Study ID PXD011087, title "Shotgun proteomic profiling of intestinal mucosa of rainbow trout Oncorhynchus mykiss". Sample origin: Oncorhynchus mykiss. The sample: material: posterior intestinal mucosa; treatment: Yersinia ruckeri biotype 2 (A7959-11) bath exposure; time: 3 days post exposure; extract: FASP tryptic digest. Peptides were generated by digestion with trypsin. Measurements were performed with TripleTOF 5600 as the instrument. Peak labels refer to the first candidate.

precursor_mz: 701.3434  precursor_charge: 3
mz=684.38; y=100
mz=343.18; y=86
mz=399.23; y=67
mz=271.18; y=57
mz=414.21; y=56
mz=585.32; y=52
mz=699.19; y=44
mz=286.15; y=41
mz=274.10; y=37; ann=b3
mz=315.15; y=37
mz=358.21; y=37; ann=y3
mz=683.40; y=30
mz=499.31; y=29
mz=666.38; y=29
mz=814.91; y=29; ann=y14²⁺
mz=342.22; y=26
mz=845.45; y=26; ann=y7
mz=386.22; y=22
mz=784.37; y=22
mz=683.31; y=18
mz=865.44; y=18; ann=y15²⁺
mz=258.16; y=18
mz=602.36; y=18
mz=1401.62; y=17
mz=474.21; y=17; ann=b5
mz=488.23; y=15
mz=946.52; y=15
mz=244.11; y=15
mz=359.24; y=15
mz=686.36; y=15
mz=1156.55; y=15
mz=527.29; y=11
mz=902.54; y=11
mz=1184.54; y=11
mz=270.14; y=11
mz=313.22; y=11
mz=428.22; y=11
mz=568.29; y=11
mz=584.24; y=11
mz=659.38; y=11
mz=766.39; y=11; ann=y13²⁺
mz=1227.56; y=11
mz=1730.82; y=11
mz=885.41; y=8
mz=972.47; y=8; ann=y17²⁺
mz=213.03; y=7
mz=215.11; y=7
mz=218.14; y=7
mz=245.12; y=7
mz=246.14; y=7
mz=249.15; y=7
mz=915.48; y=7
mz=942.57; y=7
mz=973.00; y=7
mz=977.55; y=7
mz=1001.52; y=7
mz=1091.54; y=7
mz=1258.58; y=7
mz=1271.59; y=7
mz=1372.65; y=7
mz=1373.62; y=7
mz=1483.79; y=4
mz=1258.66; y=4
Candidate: TGDVTPEGHYVTPFKDPNK
Reliability: highly likely, 90%
Other possibilities: nothing close
Mods: none
Theoretical neutral mass: 2101.0116 Da
Protein: Acyl-coenzyme A oxidase (acox3, A0A8C7VDA5)
Residues: 292-310
Observed mass: 2101.008 Da
Stretches of unproven order: T1-G2, E7-T12, P13-D16, P17-K19